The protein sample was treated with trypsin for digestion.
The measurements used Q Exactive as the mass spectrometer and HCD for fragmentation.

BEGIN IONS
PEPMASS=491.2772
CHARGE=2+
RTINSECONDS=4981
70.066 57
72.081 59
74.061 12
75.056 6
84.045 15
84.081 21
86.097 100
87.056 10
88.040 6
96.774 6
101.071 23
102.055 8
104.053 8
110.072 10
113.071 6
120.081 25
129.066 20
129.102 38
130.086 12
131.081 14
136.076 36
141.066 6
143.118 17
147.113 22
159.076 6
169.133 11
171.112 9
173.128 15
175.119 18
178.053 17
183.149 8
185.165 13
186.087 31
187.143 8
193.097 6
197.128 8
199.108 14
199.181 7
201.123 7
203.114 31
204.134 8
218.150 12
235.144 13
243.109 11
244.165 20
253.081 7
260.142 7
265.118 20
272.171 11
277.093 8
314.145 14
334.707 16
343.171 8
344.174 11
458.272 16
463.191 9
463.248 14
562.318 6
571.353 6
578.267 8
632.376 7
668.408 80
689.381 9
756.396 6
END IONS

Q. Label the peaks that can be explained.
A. {"70.066": "Imm-P", "72.081": "Imm-V", "84.045": "Imm-Q-NH3", "86.097": "Imm-L/I", "101.071": "a2", "129.066": "b2", "169.133": "VP-CO internal", "173.128": "IS-CO internal", "175.119": "y1", "186.087": "b3", "197.128": "VP internal", "201.123": "IS internal", "243.109": "GGQ internal", "272.171": "y2", "314.145": "b4", "334.707": "y6(2+)", "458.272": "y4", "571.353": "y5", "668.408": "y6"}

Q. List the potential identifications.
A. AGGQPISVPR (confident)

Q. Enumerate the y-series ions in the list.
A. y1, y2, y4, y5 and y6.